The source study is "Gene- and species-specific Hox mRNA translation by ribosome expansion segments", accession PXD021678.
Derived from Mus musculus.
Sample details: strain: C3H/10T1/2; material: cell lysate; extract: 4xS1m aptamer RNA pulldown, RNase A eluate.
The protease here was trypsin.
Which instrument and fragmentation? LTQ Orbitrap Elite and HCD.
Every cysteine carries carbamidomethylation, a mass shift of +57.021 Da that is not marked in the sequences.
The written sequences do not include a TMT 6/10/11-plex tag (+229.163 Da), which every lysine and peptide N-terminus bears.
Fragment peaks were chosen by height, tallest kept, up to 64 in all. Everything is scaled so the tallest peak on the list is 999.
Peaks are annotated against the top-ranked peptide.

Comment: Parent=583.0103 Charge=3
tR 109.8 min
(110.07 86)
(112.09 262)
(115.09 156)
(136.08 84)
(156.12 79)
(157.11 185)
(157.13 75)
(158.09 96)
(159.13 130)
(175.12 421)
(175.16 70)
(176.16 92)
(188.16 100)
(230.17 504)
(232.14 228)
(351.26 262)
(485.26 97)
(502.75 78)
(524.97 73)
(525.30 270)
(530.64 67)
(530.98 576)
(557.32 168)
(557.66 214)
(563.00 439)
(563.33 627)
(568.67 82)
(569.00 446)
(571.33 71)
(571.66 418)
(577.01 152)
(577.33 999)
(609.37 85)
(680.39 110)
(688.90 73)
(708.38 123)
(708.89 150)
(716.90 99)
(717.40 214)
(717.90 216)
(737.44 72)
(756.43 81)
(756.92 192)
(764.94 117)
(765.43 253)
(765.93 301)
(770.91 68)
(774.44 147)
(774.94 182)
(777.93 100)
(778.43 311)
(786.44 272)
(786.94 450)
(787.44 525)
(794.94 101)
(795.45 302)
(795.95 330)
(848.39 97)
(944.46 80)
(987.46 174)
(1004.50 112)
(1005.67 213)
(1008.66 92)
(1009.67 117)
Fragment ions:
175.12 y1
232.14 y2
1004.50 y8
502.75 y8++
680.39 b7++
157.11 y1-H2O
158.09 y1-NH3
485.26 y4-NH3
987.46 y8-NH3
577.01 precursor-H2O+++
577.33 precursor-NH3+++
112.09 immonium R-NH3
230.17 intact tag
Best hit: KRPFEENRGR
Conf.: highly likely
Mass error: +2.1 ppm | Matched intensity: 26% | Bonds covered: 4 of 9 | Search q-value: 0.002 | Species: Mus musculus | Neutral mass: 1746.009 Da